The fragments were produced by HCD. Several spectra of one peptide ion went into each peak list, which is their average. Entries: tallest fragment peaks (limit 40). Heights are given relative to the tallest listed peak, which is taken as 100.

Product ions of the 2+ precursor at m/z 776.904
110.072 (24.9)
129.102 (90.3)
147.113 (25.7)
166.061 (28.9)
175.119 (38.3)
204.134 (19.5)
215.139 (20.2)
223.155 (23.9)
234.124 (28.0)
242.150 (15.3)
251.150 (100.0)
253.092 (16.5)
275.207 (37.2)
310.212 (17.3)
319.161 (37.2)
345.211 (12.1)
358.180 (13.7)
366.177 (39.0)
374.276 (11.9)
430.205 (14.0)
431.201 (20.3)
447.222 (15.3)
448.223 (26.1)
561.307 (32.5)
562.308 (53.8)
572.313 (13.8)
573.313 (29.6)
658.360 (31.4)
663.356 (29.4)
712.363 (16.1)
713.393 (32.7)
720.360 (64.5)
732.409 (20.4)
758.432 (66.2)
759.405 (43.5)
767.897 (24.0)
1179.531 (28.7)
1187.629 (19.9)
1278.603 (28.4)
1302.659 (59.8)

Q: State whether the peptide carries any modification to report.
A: Yes. The peptide carries the following: oxidation on Y5.

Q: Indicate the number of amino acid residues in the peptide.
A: Number of residues: 12.

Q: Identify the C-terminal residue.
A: K, that is, lysine.

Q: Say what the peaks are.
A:
251.150	b2
129.102	y1-H2O
720.360	y11++
1302.659	y10
366.177	b3
275.207	y2
1179.531	b9
1278.603	b10
147.113	y1
110.072	H immonium
767.897	precursor-H2O++
223.155	a2
1187.629	y9
374.276	y3

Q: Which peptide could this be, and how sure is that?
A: LHDYY(ox)KDEVVKK, almost certain